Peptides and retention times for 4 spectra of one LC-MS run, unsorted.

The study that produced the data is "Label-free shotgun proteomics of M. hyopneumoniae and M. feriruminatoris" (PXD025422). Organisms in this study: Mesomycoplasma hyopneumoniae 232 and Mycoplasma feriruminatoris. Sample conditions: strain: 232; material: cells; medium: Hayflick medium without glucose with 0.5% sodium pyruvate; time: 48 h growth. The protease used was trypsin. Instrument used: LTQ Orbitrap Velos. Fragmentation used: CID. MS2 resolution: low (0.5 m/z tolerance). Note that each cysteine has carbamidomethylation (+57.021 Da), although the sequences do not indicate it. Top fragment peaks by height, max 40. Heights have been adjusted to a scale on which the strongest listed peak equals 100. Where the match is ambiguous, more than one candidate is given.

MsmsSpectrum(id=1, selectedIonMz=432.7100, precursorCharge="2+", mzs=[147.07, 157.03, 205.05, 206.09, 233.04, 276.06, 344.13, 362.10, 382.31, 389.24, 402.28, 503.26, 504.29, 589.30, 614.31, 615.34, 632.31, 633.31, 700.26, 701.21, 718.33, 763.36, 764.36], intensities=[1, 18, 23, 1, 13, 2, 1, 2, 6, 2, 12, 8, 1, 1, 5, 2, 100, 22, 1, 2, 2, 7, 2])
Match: TMENLEK - very high, 99%
Annotation: y1 +K at 147.07, y3 +LE at 389.24, y4 +N at 503.26, y5 +E at 632.31, y6 +M at 763.36, y6++ at 382.31, b2 +TM at 233.04, b3 +E at 362.10, b6 +NLE at 718.33, y5-H2O at 614.31, b3-H2O at 344.13, b6-H2O at 700.26, a2 at 205.05, y4 13C at 504.29, y5 13C at 633.31, y6 13C at 764.36
Retention time: 28.0 min

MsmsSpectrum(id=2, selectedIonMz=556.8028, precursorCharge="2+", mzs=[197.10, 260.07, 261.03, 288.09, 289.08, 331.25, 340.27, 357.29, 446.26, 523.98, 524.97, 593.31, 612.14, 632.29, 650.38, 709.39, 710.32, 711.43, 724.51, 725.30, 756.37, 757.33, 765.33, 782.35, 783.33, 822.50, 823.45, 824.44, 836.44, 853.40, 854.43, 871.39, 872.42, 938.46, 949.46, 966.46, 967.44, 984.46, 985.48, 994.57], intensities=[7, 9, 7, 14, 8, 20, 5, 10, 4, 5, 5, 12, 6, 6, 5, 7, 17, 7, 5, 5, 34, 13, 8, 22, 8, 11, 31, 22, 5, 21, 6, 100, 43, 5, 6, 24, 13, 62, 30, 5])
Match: KIDYFDAIK - very high, 99%
Annotation: y2 +IK at 260.07, y3 +A at 331.25, y4 +D at 446.26, y5 +F at 593.31, y6 +Y at 756.37, y7 +D at 871.39, y8 +I at 984.46, b3 +KID at 357.29, b6 +YFD at 782.35, b7 +A at 853.40, b8 +I at 966.46, y5-H2O++ at 288.09, b3-NH3 at 340.27, b5-NH3 at 650.38, b6-NH3 at 765.33, b7-NH3 at 836.44, b8-NH3 at 949.46, a8 at 938.46, y6 13C at 757.33, b6 13C at 783.33, y7 13C at 872.42, y8 13C at 985.48
Retention time: 63.8 min

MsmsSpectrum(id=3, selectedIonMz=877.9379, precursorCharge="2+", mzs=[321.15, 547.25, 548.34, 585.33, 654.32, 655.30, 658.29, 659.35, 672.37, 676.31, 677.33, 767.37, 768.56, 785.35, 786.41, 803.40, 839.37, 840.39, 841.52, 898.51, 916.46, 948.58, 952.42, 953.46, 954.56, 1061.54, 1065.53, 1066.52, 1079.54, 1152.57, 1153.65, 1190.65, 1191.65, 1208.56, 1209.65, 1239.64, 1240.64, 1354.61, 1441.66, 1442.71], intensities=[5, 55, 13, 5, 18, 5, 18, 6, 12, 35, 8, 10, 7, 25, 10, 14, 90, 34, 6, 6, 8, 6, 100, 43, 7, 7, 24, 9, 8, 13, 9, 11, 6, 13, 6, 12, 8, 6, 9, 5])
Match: ISLSDSSIIYEPESSK - very high, 99%
Annotation: y3 +SSK at 321.15, y5 +PE at 547.25, y6 +E at 676.31, y7 +Y at 839.37, y8 +I at 952.42, y9 +I at 1065.53, y10 +S at 1152.57, y11 +S at 1239.64, y12 +D at 1354.61, y13 +S at 1441.66, b8 at 803.40, b9 +I at 916.46, b10 +Y at 1079.54, b11 +E at 1208.56, y6-H2O at 658.29, b6-H2O at 585.33, b7-H2O at 672.37, b8-H2O at 785.35, b9-H2O at 898.51, b10-H2O at 1061.54, b11-H2O at 1190.65, y5 13C at 548.34, y6 13C at 677.33, b8-H2O 13C at 786.41, y7 13C at 840.39, y8 13C at 953.46, y9 13C at 1066.52, y10 13C at 1153.65, b11-H2O 13C at 1191.65, b11 13C at 1209.65, y11 13C at 1240.64, y13 13C at 1442.71
Retention time: 73.0 min

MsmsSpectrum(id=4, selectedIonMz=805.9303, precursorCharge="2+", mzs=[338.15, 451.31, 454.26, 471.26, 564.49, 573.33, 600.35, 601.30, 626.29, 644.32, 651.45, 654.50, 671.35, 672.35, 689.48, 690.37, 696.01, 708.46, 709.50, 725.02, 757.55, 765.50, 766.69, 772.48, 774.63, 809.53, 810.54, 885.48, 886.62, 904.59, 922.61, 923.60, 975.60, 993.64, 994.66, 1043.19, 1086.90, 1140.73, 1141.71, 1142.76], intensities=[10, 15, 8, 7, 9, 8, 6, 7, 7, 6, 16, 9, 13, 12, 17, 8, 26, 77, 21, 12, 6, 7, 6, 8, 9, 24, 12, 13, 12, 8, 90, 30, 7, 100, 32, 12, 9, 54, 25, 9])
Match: IGDGQFALTGSIIYR - very high, 99%
Annotation: y2 +YR at 338.15, y3 +I at 451.31, y4 +I at 564.49, y5 +S at 651.45, y6 +G at 708.46, y7 +T at 809.53, y8 +L at 922.61, y9 +A at 993.64, y10 +F at 1140.73, b5 at 471.26, b7 +FA at 689.48, y8-H2O at 904.59, y9-H2O at 975.60, y12-H2O++ at 654.50, b5-NH3 at 454.26, b6-H2O at 600.35, b6-NH3 at 601.30, b7-H2O at 671.35, b9-H2O at 885.48, y6 13C at 709.50, y7 13C at 810.54, y8 13C at 923.60, y9 13C at 994.66, y10 13C at 1141.71
Retention time: 84.7 min